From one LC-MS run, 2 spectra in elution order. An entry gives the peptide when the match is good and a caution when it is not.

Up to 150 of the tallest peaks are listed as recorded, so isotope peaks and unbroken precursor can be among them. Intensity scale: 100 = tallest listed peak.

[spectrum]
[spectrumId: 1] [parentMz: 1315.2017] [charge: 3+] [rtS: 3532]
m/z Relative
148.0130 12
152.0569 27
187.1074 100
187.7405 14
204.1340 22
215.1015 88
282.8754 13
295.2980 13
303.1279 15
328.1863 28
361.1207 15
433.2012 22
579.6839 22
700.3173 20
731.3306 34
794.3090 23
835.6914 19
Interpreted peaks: 204.1340 -> y2+ +GK, 433.2012 -> y4+ +ND, 215.1015 -> b2+ +DV, 328.1863 -> b3+ +I, 731.3306 -> y7-H3PO4+, 187.1074 -> a2+, 303.1279 -> internal SNT, 361.1207 -> internal C[Carbamidomethyl]EA
First choice: DVISNTS[Phospho]DVIGTC[Carbamidomethyl]EAADVAQKVDEDSAEDTQS[Phospho]NDGK
Conf.: outside chance, 10%
Not ruled out: DVISNTSDVIGTC[Carbamidomethyl]EAADVAQKVDEDS[Phospho]AEDTQS[Phospho]NDGK (outside chance, 10%); DVISNTS[Phospho]DVIGTC[Carbamidomethyl]EAADVAQKVDEDSAEDT[Phospho]QSNDGK (outside chance, 5%); DVISNTSDVIGTC[Carbamidomethyl]EAADVAQKVDEDS[Phospho]AEDT[Phospho]QSNDGK (outside chance, 5%)
The doubt is over which residue is modified.

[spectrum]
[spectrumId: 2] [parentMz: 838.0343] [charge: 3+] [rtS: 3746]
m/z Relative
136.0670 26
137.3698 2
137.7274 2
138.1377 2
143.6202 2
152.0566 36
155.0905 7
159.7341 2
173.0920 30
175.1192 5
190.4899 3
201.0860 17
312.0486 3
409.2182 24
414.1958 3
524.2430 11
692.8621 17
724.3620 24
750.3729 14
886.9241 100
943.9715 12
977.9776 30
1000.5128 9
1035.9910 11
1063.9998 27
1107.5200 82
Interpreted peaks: 175.1192 -> y1+ +R, 409.2182 -> y3+ +AY, 524.2430 -> y4+ +D, 724.3620 -> y6+ +SI, 1000.5128 -> y8+ +LY, 692.8621 -> y11++ +RDL, 750.3729 -> y12++ +D, 886.9241 -> y15++ +GSE, 201.0860 -> b2+ +AE, 977.9776 -> y17-H3PO4++, 1063.9998 -> y19-H3PO4++, 1107.5200 -> y20-H3PO4++, 173.0920 -> a2+
First choice: AESGDS[Phospho]LGSEDRDLLYSIDAYR
Conf.: secure, 98%

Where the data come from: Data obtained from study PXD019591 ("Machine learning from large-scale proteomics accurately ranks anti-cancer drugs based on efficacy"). Sample source (organism): Homo sapiens. Experimental condition: material: cancer cell line. Cleaved with trypsin. Acquired on Q Exactive Plus.